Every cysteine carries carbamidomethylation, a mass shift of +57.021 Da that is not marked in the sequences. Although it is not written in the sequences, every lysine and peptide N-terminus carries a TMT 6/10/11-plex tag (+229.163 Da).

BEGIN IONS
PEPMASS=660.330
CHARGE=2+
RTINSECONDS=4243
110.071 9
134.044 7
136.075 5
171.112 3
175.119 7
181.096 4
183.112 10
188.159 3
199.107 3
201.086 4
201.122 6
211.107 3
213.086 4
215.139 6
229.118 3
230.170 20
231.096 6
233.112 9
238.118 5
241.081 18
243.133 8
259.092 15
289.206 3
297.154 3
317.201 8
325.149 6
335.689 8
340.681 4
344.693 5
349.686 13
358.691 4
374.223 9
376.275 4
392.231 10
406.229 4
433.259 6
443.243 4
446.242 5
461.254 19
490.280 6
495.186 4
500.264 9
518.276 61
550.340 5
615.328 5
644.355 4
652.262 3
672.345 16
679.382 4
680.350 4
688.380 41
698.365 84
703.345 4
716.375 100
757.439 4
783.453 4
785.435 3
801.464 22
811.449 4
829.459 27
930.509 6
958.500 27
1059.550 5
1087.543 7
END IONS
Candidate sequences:
  SGSGPTIEEVD (0.99)
PTMs: only the fixed ones
Bonds covered: 10 of 10
Taxon: Homo sapiens
Assignments:
ion	m/z
y1	134.044
int PT-CO	171.112
int PT-H2O	181.096
int PT	199.107
int EV-CO	201.122
int EV-H2O	211.107
int TI	215.139
int EV	229.118
cleaved tag	230.170
int EE-CO	231.096
y2	233.112
int EE-H2O	241.081
int IE	243.133
int EE	259.092
a1	289.206
b1	317.201
b2	374.223
a3	433.259
b3-H2O	443.243
b3	461.254
a4	490.280
b4-H2O	500.264
b4	518.276
b5	615.328
a6	688.380
b6-H2O	698.365
b6	716.375
a7	801.464
b7-H2O	811.449
b7	829.459
a8	930.509
b8	958.500
a9	1059.550
b9	1087.543

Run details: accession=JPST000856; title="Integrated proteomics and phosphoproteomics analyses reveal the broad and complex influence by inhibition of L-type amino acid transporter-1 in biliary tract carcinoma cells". In terms of species, the sample is from Homo sapiens. Protein digestion was performed with trypsin. The experiment used Q Exactive as its mass spectrometer.